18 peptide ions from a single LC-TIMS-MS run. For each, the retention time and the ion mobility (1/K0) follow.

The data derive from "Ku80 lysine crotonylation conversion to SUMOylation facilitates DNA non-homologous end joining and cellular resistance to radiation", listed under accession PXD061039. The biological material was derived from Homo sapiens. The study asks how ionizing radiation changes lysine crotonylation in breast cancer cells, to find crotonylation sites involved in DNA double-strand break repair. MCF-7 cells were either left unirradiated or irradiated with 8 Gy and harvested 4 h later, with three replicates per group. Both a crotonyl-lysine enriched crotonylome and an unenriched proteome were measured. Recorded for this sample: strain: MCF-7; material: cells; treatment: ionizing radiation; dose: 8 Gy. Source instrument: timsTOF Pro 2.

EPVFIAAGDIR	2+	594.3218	40.9	0.927
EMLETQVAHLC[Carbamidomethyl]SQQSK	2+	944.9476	24.9	1.199
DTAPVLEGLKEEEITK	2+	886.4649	41.0	1.176
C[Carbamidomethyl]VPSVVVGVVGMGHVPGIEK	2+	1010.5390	58.4	1.302
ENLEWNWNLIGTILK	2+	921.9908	86.0	1.169
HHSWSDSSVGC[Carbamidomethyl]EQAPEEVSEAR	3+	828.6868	16.4	0.932
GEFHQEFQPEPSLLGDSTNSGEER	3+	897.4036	40.2	0.976
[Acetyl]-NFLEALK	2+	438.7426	32.6	0.833
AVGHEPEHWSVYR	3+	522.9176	11.1	0.820
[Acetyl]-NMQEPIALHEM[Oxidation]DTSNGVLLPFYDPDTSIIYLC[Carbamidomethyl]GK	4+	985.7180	78.3	0.960
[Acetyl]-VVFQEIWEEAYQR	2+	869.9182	64.3	1.093
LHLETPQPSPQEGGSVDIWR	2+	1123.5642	45.7	1.231
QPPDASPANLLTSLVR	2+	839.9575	72.2	1.086
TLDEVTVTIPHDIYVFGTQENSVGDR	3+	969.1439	71.5	1.054
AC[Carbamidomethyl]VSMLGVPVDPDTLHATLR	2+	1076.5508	62.0	1.255
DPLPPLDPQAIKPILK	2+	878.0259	61.5	1.130
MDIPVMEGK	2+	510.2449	33.3	0.842
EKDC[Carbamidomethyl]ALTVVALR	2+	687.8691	28.4	0.988